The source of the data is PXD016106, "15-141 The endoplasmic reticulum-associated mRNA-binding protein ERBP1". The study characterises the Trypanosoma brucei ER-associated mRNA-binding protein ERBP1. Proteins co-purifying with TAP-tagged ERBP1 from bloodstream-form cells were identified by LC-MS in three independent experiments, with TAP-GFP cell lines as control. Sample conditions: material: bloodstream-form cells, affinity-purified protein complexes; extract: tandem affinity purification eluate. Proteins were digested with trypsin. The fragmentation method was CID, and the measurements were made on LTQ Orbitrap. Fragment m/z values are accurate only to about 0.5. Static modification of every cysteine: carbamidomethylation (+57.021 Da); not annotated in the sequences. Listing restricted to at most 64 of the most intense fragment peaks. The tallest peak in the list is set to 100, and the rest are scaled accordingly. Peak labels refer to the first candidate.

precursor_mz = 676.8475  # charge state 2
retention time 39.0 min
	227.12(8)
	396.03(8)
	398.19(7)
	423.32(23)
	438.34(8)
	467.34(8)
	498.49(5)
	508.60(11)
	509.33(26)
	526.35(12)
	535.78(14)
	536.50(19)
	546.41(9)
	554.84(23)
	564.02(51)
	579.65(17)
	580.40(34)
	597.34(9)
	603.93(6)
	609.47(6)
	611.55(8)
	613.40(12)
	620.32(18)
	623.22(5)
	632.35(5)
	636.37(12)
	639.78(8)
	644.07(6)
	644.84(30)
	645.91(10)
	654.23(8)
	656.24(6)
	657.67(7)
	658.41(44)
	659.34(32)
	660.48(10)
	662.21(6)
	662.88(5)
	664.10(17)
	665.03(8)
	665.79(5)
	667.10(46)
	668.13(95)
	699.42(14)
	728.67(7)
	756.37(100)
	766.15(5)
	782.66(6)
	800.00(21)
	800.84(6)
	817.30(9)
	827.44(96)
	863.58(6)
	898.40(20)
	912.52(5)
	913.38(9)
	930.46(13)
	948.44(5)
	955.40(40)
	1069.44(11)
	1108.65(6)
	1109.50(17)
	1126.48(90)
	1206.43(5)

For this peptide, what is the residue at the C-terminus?
Lysine, K.

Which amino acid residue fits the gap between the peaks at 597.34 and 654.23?
The match is glycine (G): gap 56.89, residue mass 57.02.

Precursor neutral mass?
First m/z − 1.00728, then × 2: 1351.680 Da.

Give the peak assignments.
423.32: y3
536.50: y4
699.42: y5
756.37: y6
827.44: y7
898.40: y8
955.40: y9
1069.44: y10
1126.48: y11
564.02: y11(2+)
620.32: y12(2+)
227.12: b2
398.19: b4
526.35: b6
597.34: b7
654.23: b8
817.30: b9
930.46: b10
1206.43: b12
1108.65: y11-H2O
1109.50: y11-NH3
554.84: y11-H2O(2+)
438.34: b5-NH3
509.33: b6-NH3
636.37: b8-H2O
912.52: b10-H2O
913.38: b10-NH3
668.13: precursor-H2O(2+)

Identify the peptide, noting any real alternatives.
ILGNGAAGYLM[Oxidation]EK (prob. 99%)

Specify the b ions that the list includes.
b2, b4, b6, b7, b8, b9, b10 and b12.

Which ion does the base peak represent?
The annotation at m/z 756.37 is y6, which stands for the last 6 residues (GYLMEK), charge 1+.

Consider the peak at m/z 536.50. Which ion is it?
The ion observed at m/z 536.50 is y4. It represents the last 4 residues (LMEK), charge 1+.